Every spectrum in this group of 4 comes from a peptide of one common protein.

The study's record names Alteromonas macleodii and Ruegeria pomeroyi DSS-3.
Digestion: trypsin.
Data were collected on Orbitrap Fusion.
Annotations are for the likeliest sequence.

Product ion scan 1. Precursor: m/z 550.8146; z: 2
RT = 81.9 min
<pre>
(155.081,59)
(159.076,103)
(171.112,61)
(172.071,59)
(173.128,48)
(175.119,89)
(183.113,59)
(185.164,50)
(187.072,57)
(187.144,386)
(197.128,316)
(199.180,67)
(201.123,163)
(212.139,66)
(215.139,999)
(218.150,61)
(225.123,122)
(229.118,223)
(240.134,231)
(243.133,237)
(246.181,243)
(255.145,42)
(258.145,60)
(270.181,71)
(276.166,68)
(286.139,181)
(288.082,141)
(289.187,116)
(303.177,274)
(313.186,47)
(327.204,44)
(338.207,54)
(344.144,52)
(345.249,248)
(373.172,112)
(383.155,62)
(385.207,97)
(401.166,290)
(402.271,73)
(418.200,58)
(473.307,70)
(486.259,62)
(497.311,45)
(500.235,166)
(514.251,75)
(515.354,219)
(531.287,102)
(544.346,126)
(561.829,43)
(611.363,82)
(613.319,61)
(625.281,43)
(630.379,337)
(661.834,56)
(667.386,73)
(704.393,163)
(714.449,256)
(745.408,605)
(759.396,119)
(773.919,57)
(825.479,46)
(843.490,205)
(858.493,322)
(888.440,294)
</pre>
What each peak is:
159.076,b2
201.123,y2-NH3
218.150,y2
240.134,b3-H2O
258.145,b3
289.187,y3
402.271,y4
473.307,y5
544.346,y6
714.449,y8
825.479,y9-H2O
843.490,y9
Peptide candidates: {"GTVEGLAALAAK": 0.90}
Likely interfering peptide: ELLDDGIVVK (2+, m/z 550.81): b2 243.133, y2 246.181, y3 345.249, y5 515.354, y6 630.379, y7 745.408, y8 858.493

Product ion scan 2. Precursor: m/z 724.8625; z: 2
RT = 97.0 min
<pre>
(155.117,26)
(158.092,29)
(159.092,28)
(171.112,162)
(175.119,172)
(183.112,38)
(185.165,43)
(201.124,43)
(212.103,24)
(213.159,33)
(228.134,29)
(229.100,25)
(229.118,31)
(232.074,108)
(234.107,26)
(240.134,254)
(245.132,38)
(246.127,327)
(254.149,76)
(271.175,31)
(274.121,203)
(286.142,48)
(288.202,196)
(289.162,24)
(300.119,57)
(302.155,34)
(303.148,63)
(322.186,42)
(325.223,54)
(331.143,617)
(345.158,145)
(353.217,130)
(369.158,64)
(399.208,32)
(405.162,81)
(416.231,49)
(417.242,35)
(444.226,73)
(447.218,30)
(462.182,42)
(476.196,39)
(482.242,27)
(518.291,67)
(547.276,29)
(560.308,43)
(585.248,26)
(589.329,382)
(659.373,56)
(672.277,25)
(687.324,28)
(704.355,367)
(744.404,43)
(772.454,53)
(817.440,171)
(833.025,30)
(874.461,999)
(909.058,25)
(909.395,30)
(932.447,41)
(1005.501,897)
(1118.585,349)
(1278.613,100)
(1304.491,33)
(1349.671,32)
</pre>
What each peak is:
158.092,y1-NH3
171.112,b2
175.119,y1
201.124,ID-CO internal
229.118,ID internal
232.074,AC(cam) internal
245.132,LM internal
246.127,C(cam)L-CO internal
271.175,y2-NH3
274.121,C(cam)L internal
286.142,GID internal
288.202,y2
302.155,LMG internal
303.148,a3
331.143,b3
345.158,AC(cam)L internal
405.162,C(cam)LM internal
416.231,a4
417.242,y3
444.226,b4
462.182,C(cam)LMG internal
476.196,AC(cam)LM internal
518.291,y4
589.329,y5
687.324,y6-NH3
704.355,y6
817.440,y7
874.461,y8
1005.501,y9
1118.585,y10
1278.613,y11
Peptide candidates: {"VAC(cam)LMGIDATELR": 0.99}

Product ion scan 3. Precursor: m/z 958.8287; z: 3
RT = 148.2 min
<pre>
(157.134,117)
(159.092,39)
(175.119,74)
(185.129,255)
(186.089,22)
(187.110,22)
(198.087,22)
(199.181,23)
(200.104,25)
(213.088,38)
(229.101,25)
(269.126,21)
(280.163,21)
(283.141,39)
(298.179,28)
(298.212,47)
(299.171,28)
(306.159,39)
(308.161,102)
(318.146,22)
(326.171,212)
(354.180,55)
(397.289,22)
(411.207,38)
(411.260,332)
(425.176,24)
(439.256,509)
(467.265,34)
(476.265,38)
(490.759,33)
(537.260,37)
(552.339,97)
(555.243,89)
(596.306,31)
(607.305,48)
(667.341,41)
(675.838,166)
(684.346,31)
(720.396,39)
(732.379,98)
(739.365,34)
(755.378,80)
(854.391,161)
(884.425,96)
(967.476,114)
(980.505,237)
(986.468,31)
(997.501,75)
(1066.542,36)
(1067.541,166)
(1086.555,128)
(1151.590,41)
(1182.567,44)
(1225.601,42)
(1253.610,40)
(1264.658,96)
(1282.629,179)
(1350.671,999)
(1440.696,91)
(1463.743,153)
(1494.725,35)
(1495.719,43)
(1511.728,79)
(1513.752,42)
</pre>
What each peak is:
157.134,a2
175.119,y1
185.129,b2
298.212,b3
306.159,y2
326.171,LPD internal
439.256,LLPD internal
476.265,y4
490.759,y8 2+
555.243,PDLGGD internal
607.305,y5
720.396,y6
980.505,y8
1067.541,y9
1151.590,b12
1225.601,y11
1264.658,b13
1282.629,y12
1440.696,y14
1494.725,y15-NH3
1495.719,y15-NH3 iso1
1511.728,y15
Peptide candidates: {"ALLPDLGGDLADLVAGTGGTSPYLMGLMR": 0.99}

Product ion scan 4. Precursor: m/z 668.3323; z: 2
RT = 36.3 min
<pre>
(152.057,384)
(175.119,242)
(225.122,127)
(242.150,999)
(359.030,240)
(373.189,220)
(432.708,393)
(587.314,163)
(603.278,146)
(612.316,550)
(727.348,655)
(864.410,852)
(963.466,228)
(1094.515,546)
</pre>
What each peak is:
175.119,y1
225.122,b2-NH3
242.150,b2
373.189,b3
432.708,y7 2+
603.278,y10-NH3 2+
612.316,y5
727.348,y6
864.410,y7
963.466,y8
1094.515,y9
Peptide candidates: {"IQMVHDAQTHR": 0.99}

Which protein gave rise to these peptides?
Glutamate-ammonia ligase adenylyltransferase (glnE, Q5LQG7, Ruegeria pomeroyi).

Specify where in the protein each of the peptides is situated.
ALLPDLGGDLADLVAGTGGTSPYLMGLMR (24-52), GTVEGLAALAAK (350-361), IQMVHDAQTHR (386-396), VACLMGIDATELR (407-419).

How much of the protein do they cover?
7% (65 of 933 residues).